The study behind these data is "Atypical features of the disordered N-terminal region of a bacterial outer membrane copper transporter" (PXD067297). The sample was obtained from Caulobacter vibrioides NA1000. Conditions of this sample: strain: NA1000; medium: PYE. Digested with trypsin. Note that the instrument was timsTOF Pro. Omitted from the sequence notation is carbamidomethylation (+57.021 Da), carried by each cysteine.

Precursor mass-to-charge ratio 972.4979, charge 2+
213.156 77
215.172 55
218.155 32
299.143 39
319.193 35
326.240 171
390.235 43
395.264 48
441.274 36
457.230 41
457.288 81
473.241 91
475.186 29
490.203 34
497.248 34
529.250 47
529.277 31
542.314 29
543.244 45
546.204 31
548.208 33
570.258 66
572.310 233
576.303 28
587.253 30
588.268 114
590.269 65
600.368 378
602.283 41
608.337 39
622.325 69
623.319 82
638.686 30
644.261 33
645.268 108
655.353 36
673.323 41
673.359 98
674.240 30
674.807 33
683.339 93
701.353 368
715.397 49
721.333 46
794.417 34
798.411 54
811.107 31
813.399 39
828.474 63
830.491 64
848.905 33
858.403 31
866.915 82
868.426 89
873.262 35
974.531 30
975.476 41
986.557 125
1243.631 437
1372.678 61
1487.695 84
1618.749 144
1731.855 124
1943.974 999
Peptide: VILMDEPCSALDPIATAK
Reliability: very strong, 99%
Modifications: only the fixed ones | Calculated mass: 1942.9744 Da | Precursor mass error: +3.5 ppm | Share of listed intensity explained: 67% | Bonds covered: 12 of 17 | Neutral mass: 1942.981 Da | Peptide ends: one end was not made by the enzyme | Order taken from the database: V1-I2, S9-A10, P13-I14, T16-K18
Assignments:
213.156 77 b2
215.172 55 ?
218.155 32 ?
299.143 39 ?
319.193 35 y3
326.240 171 b3
390.235 43 y4
395.264 48 ?
441.274 36 ?
457.230 41 ?
457.288 81 b4
473.241 91 int ILMD
475.186 29 ?
490.203 34 ?
497.248 34 ?
529.250 47 ?
529.277 31 ?
542.314 29 ?
543.244 45 ?
546.204 31 ?
548.208 33 ?
570.258 66 ?
572.310 233 b5
576.303 28 ?
587.253 30 ?
588.268 114 ?
590.269 65 ?
600.368 378 y6
602.283 41 ?
608.337 39 ?
622.325 69 y12++
623.319 82 ?
638.686 30 ?
644.261 33 ?
645.268 108 ?
655.353 36 ?
673.323 41 ?
673.359 98 a6
674.240 30 ?
674.807 33 ?
683.339 93 b6-H2O
701.353 368 b6
715.397 49 y7
721.333 46 ?
794.417 34 ?
798.411 54 b7
811.107 31 ?
813.399 39 ?
828.474 63 y8
830.491 64 ?
848.905 33 ?
858.403 31 ?
866.915 82 ?
868.426 89 ?
873.262 35 ?
974.531 30 ?
975.476 41 ?
986.557 125 y10
1243.631 437 y12
1372.678 61 y13
1487.695 84 y14
1618.749 144 y15
1731.855 124 y16
1943.974 999 prec